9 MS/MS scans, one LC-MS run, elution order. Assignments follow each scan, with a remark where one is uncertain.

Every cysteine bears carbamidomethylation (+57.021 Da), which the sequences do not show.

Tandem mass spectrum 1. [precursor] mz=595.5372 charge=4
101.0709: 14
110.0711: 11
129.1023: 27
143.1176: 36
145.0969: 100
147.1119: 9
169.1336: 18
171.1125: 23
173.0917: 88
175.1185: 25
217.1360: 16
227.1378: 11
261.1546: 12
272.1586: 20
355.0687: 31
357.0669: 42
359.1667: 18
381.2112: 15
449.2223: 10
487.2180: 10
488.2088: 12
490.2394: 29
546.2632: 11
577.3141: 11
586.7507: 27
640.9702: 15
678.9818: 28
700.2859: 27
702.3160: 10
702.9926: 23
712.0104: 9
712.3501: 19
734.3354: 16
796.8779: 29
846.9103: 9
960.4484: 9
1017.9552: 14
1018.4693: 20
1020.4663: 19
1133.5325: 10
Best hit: TAVAN(deam)GGNVGQHHIGGTASTNNGNK with an M+2 precursor (0.85)
Assigned peaks:
101.0709: 14 "Imm-Q"
110.0711: 11 "Imm-H"
129.1023: 27 "y1-H2O+"
143.1176: 36 "internal-AV-CO"
145.0969: 100 "a2+"
147.1119: 9 "y1+"
169.1336: 18 "?"
171.1125: 23 "internal-AV"
173.0917: 88 "b2+"
175.1185: 25 "?"
217.1360: 16 "?"
227.1378: 11 "?"
261.1546: 12 "y2+"
272.1586: 20 "b3+"
355.0687: 31 "?"
357.0669: 42 "?"
359.1667: 18 "y7-NH3++"
381.2112: 15 "?"
449.2223: 10 "?"
487.2180: 10 "?"
488.2088: 12 "?"
490.2394: 29 "?"
546.2632: 11 "y5+"
577.3141: 11 "?"
586.7507: 27 "?"
640.9702: 15 "?"
678.9818: 28 "y21+++"
700.2859: 27 "?"
702.3160: 10 "?"
702.9926: 23 "?"
712.0104: 9 "?"
712.3501: 19 "?"
734.3354: 16 "y7+"
796.8779: 29 "y16++"
846.9103: 9 "?"
960.4484: 9 "y20++"
1017.9552: 14 "y21++"
1018.4693: 20 "?"
1020.4663: 19 "y11+"
1133.5325: 10 "y12+"

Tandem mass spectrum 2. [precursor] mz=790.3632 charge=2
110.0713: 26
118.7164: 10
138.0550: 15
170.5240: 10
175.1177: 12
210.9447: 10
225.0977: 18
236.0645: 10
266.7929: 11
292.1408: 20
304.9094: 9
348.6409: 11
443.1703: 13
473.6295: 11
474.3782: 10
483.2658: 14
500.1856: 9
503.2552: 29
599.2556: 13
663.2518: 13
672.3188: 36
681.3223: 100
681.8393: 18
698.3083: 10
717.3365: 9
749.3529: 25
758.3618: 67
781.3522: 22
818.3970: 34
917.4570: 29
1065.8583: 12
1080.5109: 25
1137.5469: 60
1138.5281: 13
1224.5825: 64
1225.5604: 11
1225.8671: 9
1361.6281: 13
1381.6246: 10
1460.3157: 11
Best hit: AM(ox)HSGYVTVDEAAGR (0.99)
Assigned peaks:
110.0713: 26 "Imm-H"
118.7164: 10 "?"
138.0550: 15 "?"
170.5240: 10 "?"
175.1177: 12 "y1+"
210.9447: 10 "?"
225.0977: 18 "internal-HS"
236.0645: 10 "?"
266.7929: 11 "?"
292.1408: 20 "b3-CH4SO+"
304.9094: 9 "?"
348.6409: 11 "?"
443.1703: 13 "b4+"
473.6295: 11 "?"
474.3782: 10 "?"
483.2658: 14 "?"
500.1856: 9 "b5+"
503.2552: 29 "y5+"
599.2556: 13 "b6-CH4SO+"
663.2518: 13 "b6+"
672.3188: 36 "y13-H2O++"
681.3223: 100 "y13++"
681.8393: 18 "?"
698.3083: 10 "?"
717.3365: 9 "y7+"
749.3529: 25 "?"
758.3618: 67 "parent-CH4SO++"
781.3522: 22 "parent-H2O++"
818.3970: 34 "y8+"
917.4570: 29 "y9+"
1065.8583: 12 "?"
1080.5109: 25 "y10+"
1137.5469: 60 "y11+"
1138.5281: 13 "?"
1224.5825: 64 "y12+"
1225.5604: 11 "?"
1225.8671: 9 "?"
1361.6281: 13 "y13+"
1381.6246: 10 "?"
1460.3157: 11 "?"

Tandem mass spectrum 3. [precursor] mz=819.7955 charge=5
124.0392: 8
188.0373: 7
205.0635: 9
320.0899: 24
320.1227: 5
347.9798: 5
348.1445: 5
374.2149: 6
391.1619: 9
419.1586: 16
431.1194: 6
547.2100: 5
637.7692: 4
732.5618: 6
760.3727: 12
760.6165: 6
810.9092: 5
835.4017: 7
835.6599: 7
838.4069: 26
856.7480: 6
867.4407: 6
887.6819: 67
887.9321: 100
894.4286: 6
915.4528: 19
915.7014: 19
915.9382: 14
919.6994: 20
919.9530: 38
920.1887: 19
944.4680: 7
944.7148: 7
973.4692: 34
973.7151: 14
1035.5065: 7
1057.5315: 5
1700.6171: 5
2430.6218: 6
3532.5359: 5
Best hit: GM(ox)DVQPLGGADVRPGDARPENKEDEQQHALQLHDAQR with an M+1 precursor (0.50) or GM(ox)DVQPLGGADVRPGDARPEN(deam)KEDEQQHALQLHDAQR (0.05)
A deamidated peptide is hard to tell from a heavier isotope of the unmodified one.
Assigned peaks under the best match:
124.0392: 8 "?"
188.0373: 7 "?"
205.0635: 9 "b2+"
320.0899: 24 "b3+"
320.1227: 5 "?"
347.9798: 5 "?"
348.1445: 5 "?"
374.2149: 6 "y3+"
391.1619: 9 "a4+"
419.1586: 16 "b4+"
431.1194: 6 "?"
547.2100: 5 "b5+"
637.7692: 4 "?"
732.5618: 6 "?"
760.3727: 12 "?"
760.6165: 6 "?"
810.9092: 5 "?"
835.4017: 7 "?"
835.6599: 7 "?"
838.4069: 26 "y21+++"
856.7480: 6 "?"
867.4407: 6 "y7+"
887.6819: 67 "?"
887.9321: 100 "?"
894.4286: 6 "?"
915.4528: 19 "?"
915.7014: 19 "?"
915.9382: 14 "?"
919.6994: 20 "?"
919.9530: 38 "?"
920.1887: 19 "?"
944.4680: 7 "b19-H2O++"
944.7148: 7 "?"
973.4692: 34 "y16++"
973.7151: 14 "?"
1035.5065: 7 "?"
1057.5315: 5 "?"
1700.6171: 5 "?"
2430.6218: 6 "?"
3532.5359: 5 "?"

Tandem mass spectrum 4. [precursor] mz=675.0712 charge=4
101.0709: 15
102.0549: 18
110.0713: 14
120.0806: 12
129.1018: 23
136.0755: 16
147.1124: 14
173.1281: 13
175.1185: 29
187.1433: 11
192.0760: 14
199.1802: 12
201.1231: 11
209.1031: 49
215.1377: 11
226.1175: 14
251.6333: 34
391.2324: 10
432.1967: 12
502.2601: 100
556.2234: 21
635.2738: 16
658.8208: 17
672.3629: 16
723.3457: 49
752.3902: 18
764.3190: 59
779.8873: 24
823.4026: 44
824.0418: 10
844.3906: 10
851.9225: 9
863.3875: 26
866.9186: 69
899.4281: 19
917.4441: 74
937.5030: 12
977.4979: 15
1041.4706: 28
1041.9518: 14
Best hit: AHPAEEEVTSSLEERETEGIPTER with an M+1 precursor (0.99)
Assigned peaks:
101.0709: 15 "?"
102.0549: 18 "Imm-E"
110.0713: 14 "Imm-H"
120.0806: 12 "?"
129.1018: 23 "?"
136.0755: 16 "?"
147.1124: 14 "?"
173.1281: 13 "internal-VT-CO"
175.1185: 29 "y1+"
187.1433: 11 "?"
192.0760: 14 "?"
199.1802: 12 "?"
201.1231: 11 "internal-VT"
209.1031: 49 "b2+"
215.1377: 11 "?"
226.1175: 14 "?"
251.6333: 34 "y4++"
391.2324: 10 "?"
432.1967: 12 "b8++"
502.2601: 100 "y4+"
556.2234: 21 "internal-PAEEE"
635.2738: 16 "b6+"
658.8208: 17 "y11++"
672.3629: 16 "y6+"
723.3457: 49 "y12++"
752.3902: 18 "?"
764.3190: 59 "b7+"
779.8873: 24 "y13++"
823.4026: 44 "y14++"
824.0418: 10 "?"
844.3906: 10 "?"
851.9225: 9 "?"
863.3875: 26 "b8+"
866.9186: 69 "y15++"
899.4281: 19 "parent+++"
917.4441: 74 "y16++"
937.5030: 12 "?"
977.4979: 15 "?"
1041.4706: 28 "b19++"
1041.9518: 14 "?"

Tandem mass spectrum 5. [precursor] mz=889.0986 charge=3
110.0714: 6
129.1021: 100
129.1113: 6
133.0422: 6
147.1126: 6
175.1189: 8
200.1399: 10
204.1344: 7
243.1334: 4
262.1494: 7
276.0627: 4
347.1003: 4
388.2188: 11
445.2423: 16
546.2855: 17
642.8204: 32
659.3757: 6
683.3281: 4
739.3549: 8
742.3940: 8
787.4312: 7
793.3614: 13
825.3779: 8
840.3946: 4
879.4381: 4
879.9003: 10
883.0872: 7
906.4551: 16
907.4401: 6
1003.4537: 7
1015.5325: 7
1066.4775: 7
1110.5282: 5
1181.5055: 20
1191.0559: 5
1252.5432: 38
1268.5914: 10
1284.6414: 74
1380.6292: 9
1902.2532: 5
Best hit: KGVCSNFLCDAKPGDEVQITGPSGK with an M+1 precursor (0.99)
Assigned peaks:
110.0714: 6 "?"
129.1021: 100 "y1-H2O+"
129.1113: 6 "?"
133.0422: 6 "Imm-C(cam)"
147.1126: 6 "y1+"
175.1189: 8 "?"
200.1399: 10 "internal-AK"
204.1344: 7 "y2+"
243.1334: 4 "?"
262.1494: 7 "?"
276.0627: 4 "internal-CD"
347.1003: 4 "internal-CDA"
388.2188: 11 "y4+"
445.2423: 16 "y5+"
546.2855: 17 "y6+"
642.8204: 32 "y13++"
659.3757: 6 "y7+"
683.3281: 4 "?"
739.3549: 8 "b13++"
742.3940: 8 "y15++"
787.4312: 7 "y8+"
793.3614: 13 "b7+"
825.3779: 8 "b15++"
840.3946: 4 "?"
879.4381: 4 "?"
879.9003: 10 "?"
883.0872: 7 "parent-NH3+++"
906.4551: 16 "b8+"
907.4401: 6 "?"
1003.4537: 7 "b18++"
1015.5325: 7 "y10+"
1066.4775: 7 "b9+"
1110.5282: 5 "b20++"
1181.5055: 20 "b10+"
1191.0559: 5 "?"
1252.5432: 38 "b11+"
1268.5914: 10 "y24++"
1284.6414: 74 "y13+"
1380.6292: 9 "b12+"
1902.2532: 5 "?"

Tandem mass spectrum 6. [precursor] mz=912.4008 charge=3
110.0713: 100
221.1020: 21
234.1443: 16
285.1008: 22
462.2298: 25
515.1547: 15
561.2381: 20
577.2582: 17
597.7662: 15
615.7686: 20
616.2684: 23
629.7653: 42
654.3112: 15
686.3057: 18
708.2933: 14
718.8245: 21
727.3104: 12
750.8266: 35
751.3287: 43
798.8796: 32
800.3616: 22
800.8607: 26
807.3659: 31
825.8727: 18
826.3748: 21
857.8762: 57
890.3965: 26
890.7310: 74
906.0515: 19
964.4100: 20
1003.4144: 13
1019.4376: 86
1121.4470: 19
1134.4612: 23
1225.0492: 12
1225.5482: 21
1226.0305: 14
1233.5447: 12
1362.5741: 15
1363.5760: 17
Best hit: HM(ox)DDLVGHAEHLEVDPDVMDNNSK with an M+2 precursor (0.85) or H(ox)MDDLVGHAEHLEVDPDVMDNNSK with an M+2 precursor (0.10)
The doubt is over which residue is modified.
Assigned peaks under the best match:
110.0713: 100 "Imm-H"
221.1020: 21 "b2-CH4SO+"
234.1443: 16 "y2+"
285.1008: 22 "b2+"
462.2298: 25 "y4+"
515.1547: 15 "b4+"
561.2381: 20 "b10++"
577.2582: 17 "y5+"
597.7662: 15 "?"
615.7686: 20 "?"
616.2684: 23 "?"
629.7653: 42 "b11++"
654.3112: 15 "?"
686.3057: 18 "b12++"
708.2933: 14 "y6+"
718.8245: 21 "?"
727.3104: 12 "b6+"
750.8266: 35 "b13++"
751.3287: 43 "b13++ isotope"
798.8796: 32 "?"
800.3616: 22 "b14++"
800.8607: 26 "b14++ isotope"
807.3659: 31 "y7+"
825.8727: 18 "?"
826.3748: 21 "?"
857.8762: 57 "b15++"
890.3965: 26 "parent-CH4SO+++"
890.7310: 74 "parent-CH4SO+++ isotope"
906.0515: 19 "parent-NH3+++"
964.4100: 20 "?"
1003.4144: 13 "?"
1019.4376: 86 "y9+"
1121.4470: 19 "?"
1134.4612: 23 "y10+"
1225.0492: 12 "y22++"
1225.5482: 21 "y22++ isotope"
1226.0305: 14 "?"
1233.5447: 12 "y11+"
1362.5741: 15 "y12+"
1363.5760: 17 "y12+ isotope"

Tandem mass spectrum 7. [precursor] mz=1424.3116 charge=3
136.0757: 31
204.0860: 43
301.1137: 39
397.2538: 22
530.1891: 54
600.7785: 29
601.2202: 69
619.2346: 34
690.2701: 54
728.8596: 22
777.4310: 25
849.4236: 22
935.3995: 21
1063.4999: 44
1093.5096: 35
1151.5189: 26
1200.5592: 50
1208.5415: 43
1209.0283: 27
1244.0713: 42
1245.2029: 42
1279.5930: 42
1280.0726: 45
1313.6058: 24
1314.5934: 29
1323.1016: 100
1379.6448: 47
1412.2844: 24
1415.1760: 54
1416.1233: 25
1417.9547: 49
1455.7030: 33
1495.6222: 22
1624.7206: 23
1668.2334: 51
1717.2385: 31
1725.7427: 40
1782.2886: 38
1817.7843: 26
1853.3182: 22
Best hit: QGDYTAALDSYQQALSAADDNTSADEIAALHSNCSFAHLK with an M+1 precursor (0.70) or Q(deam)GDYTAALDSYQQALSAADDNTSADEIAALHSNCSFAHLK (0.10)
A deamidated peptide is hard to tell from a heavier isotope of the unmodified one.
Assigned peaks under the best match:
136.0757: 31 "Imm-Y"
204.0860: 43 "?"
301.1137: 39 "b3+"
397.2538: 22 "y3+"
530.1891: 54 "?"
600.7785: 29 "y10++"
601.2202: 69 "?"
619.2346: 34 "b6-NH3+"
690.2701: 54 "b7-NH3+"
728.8596: 22 "?"
777.4310: 25 "?"
849.4236: 22 "y15++"
935.3995: 21 "b9+"
1063.4999: 44 "y9+"
1093.5096: 35 "y20++"
1151.5189: 26 "?"
1200.5592: 50 "y10+"
1208.5415: 43 "y22++"
1209.0283: 27 "?"
1244.0713: 42 "y23++"
1245.2029: 42 "?"
1279.5930: 42 "y24++"
1280.0726: 45 "?"
1313.6058: 24 "?"
1314.5934: 29 "y25-NH3++"
1323.1016: 100 "y25++"
1379.6448: 47 "y26++"
1412.2844: 24 "?"
1415.1760: 54 "y27++"
1416.1233: 25 "?"
1417.9547: 49 "parent-H2O+++"
1455.7030: 33 "y13+"
1495.6222: 22 "b14-NH3+"
1624.7206: 23 "y30++"
1668.2334: 51 "y31++"
1717.2385: 31 "y32-NH3++"
1725.7427: 40 "?"
1782.2886: 38 "y33++"
1817.7843: 26 "?"
1853.3182: 22 "?"

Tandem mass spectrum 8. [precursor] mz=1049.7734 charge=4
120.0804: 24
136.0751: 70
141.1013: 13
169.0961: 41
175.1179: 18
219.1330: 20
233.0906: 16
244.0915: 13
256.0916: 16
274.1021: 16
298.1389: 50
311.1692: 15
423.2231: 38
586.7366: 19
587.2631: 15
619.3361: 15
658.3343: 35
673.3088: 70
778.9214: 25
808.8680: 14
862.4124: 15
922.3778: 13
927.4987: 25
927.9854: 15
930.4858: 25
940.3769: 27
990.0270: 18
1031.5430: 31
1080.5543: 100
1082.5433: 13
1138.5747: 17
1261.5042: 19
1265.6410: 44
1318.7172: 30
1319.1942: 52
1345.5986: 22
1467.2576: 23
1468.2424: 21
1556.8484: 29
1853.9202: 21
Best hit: LMFM(ox)DGTGAYSAPAEPPIPVHVKDEPFTVPPVEPVNESL with an M+2 precursor (0.40) or LM(ox)FMDGTGAYSAPAEPPIPVHVKDEPFTVPPVEPVNESL with an M+2 precursor (0.20)
The doubt is over which residue is modified.
Assigned peaks under the best match:
120.0804: 24 "Imm-F"
136.0751: 70 "Imm-Y"
141.1013: 13 "?"
169.0961: 41 "?"
175.1179: 18 "?"
219.1330: 20 "y2+"
233.0906: 16 "?"
244.0915: 13 "?"
256.0916: 16 "internal-DGT-H2O"
274.1021: 16 "internal-DGT"
298.1389: 50 "internal-PAE"
311.1692: 15 "internal-PVN"
423.2231: 38 "internal-PPVE"
586.7366: 19 "?"
587.2631: 15 "?"
619.3361: 15 "internal-PPVEPV"
658.3343: 35 "y6+"
673.3088: 70 "?"
778.9214: 25 "?"
808.8680: 14 "?"
862.4124: 15 "?"
922.3778: 13 "b9-H2O+"
927.4987: 25 "?"
927.9854: 15 "?"
930.4858: 25 "?"
940.3769: 27 "b9+"
990.0270: 18 "?"
1031.5430: 31 "?"
1080.5543: 100 "y10+"
1082.5433: 13 "?"
1138.5747: 17 "?"
1261.5042: 19 "b12+"
1265.6410: 44 "?"
1318.7172: 30 "y24++"
1319.1942: 52 "?"
1345.5986: 22 "?"
1467.2576: 23 "y27++"
1468.2424: 21 "?"
1556.8484: 29 "?"
1853.9202: 21 "?"

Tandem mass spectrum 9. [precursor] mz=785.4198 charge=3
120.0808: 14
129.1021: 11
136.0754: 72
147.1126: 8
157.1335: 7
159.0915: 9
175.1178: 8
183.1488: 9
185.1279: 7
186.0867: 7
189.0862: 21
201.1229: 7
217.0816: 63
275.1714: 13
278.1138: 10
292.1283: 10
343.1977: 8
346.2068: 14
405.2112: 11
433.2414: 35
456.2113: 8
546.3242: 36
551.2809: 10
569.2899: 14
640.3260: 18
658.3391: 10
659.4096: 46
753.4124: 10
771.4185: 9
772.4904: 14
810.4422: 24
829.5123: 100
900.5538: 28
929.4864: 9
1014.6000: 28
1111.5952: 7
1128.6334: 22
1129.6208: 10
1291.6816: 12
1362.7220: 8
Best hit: SEVGTLALGYAYNNAGLLLSAGAK with an M+1 precursor (0.99)
Assigned peaks:
120.0808: 14 "?"
129.1021: 11 "y1-H2O+"
136.0754: 72 "Imm-Y"
147.1126: 8 "y1+"
157.1335: 7 "internal-LA-CO"
159.0915: 9 "?"
175.1178: 8 "?"
183.1488: 9 "?"
185.1279: 7 "internal-LA"
186.0867: 7 "internal-NA"
189.0862: 21 "a2+"
201.1229: 7 "y2-NH3+"
217.0816: 63 "b2+"
275.1714: 13 "y3+"
278.1138: 10 "internal-YN"
292.1283: 10 "internal-GYA"
343.1977: 8 "internal-GTLA"
346.2068: 14 "y4+"
405.2112: 11 "internal-ALGY"
433.2414: 35 "y5+"
456.2113: 8 "b5-H2O+"
546.3242: 36 "y6+"
551.2809: 10 "?"
569.2899: 14 "b6-H2O+"
640.3260: 18 "b7-H2O+"
658.3391: 10 "b7+"
659.4096: 46 "y7+"
753.4124: 10 "b8-H2O+"
771.4185: 9 "b8+"
772.4904: 14 "y8+"
810.4422: 24 "b9-H2O+"
829.5123: 100 "y9+"
900.5538: 28 "y10+"
929.4864: 9 "?"
1014.6000: 28 "y11+"
1111.5952: 7 "y12-NH3+"
1128.6334: 22 "y12+"
1129.6208: 10 "?"
1291.6816: 12 "y13+"
1362.7220: 8 "y14+"

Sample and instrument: The biological source of the sample is Marchantia polymorpha. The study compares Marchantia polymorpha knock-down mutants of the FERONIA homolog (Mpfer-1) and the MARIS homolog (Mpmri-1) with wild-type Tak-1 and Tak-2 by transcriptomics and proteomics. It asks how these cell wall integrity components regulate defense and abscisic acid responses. Conditions of this sample: run type: fraction series; material: thallus with rhizoids; pooled conditions: Tak-1, Tak-2, Mpfer-1, Mpmri-1; extract: strong cation exchange fractionation; fraction: SCX fraction 8. For digestion, trypsin was used. Mass spectrometer Q Exactive Plus, fragmentation HCD.